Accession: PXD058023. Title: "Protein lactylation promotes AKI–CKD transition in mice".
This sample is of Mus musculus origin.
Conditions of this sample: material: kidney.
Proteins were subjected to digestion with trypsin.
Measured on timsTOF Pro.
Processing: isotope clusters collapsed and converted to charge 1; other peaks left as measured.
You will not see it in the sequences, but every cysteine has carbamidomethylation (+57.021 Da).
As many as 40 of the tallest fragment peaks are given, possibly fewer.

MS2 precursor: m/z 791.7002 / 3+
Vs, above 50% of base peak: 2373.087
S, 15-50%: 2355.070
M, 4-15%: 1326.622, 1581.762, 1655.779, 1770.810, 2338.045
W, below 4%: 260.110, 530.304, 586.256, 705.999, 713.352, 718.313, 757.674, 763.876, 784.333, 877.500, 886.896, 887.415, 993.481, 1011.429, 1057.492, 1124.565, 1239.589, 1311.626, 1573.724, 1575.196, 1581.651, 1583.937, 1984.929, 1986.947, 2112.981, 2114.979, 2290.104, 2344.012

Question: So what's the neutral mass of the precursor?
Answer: That works out to 2372.079 Da: (m/z − 1.00728) × 3.

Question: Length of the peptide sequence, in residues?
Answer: It has 20 residues.

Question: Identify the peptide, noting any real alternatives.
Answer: QMEK[hydroxyisobutyryl]DETVSDCSPHIANIGR
Reliability: 0.90

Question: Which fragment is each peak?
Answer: 260.110 [b2], 530.304 [y5], 586.256 [b4-NH3], 713.352 [y13++], 718.313 [b5], 763.876 [y14++], 877.500 [y8], 1057.492 [y18++], 1124.565 [y10], 1239.589 [y11], 1326.622 [y12], 1655.779 [y15], 1770.810 [y16], 1984.929 [y17], 2373.087 [parent]

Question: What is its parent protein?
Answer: F-actin-capping protein subunit beta (Capzb, P47757), residues 196 to 215.